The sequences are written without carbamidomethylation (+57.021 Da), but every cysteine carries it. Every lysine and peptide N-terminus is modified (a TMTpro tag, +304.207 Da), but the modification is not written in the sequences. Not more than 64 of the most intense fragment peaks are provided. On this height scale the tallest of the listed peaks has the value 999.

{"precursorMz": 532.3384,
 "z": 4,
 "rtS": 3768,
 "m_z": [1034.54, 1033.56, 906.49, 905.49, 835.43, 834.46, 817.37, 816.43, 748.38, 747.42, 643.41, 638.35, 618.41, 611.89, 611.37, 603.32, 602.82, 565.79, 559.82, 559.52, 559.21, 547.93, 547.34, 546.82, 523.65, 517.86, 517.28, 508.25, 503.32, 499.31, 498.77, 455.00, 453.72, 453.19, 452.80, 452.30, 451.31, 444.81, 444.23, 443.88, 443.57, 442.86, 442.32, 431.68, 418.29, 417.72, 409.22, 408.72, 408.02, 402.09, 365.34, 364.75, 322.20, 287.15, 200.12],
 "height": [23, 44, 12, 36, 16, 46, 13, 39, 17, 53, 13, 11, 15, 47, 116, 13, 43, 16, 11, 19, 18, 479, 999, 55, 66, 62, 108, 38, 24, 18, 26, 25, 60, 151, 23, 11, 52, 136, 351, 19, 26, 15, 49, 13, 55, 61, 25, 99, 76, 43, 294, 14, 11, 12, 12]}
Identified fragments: 451.31 (y1), 442.32 (y2^2), 498.77 (y3^2), 547.34 (y4^2), 611.37 (y5^2), 418.29 (b1), 747.42 (b4), 834.46 (b5), 417.72 (b5^2), 905.49 (b6), 453.19 (b6^2), 1033.56 (b7), 517.28 (b7^2), 816.43 (b5-18), 408.72 (b5-18^2), 444.23 (b6-18^2), 508.25 (b7-18^2), 503.32 (a2), 365.34 (b4-18^2 or y4^3), 452.30 (y1 iso1), 748.38 (b4 iso1), 817.37 (b5-18 iso1), 835.43 (b5 iso1), 906.49 (b6 iso1), 1034.54 (b7 iso1)
Proposed peptide: LLSESAQPLKK
Chance of being right: 99%
PTMs: only the fixed ones
Calculated monoisotopic mass: 2125.3292 Da
Bond coverage: 8 of 10
Taxon: Homo sapiens
Stretches of unproven order: L2-E4

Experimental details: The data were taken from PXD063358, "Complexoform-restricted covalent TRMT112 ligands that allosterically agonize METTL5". Taxonomy: Homo sapiens. Conditions of this sample: strain: Ramos; material: cells; extract: streptavidin enrichment of probe-labelled proteins (protein-directed ABPP); method: TMT multiplex, MS3, Orbitrap; multiplexed conditions: DMSO or competitors FWG-1A, FWG-1B, FWG-2A, FWG-2B (50 µM, 3 h) followed by alkyne probes FWG-3A, FWG-3B, FWG-4A, FWG-4B (10 µM, 1 h); fraction: 10. The digesting enzyme was trypsin. Spectra were acquired by CID fragmentation. Low-resolution MS/MS; allow 0.5 m/z on fragment masses.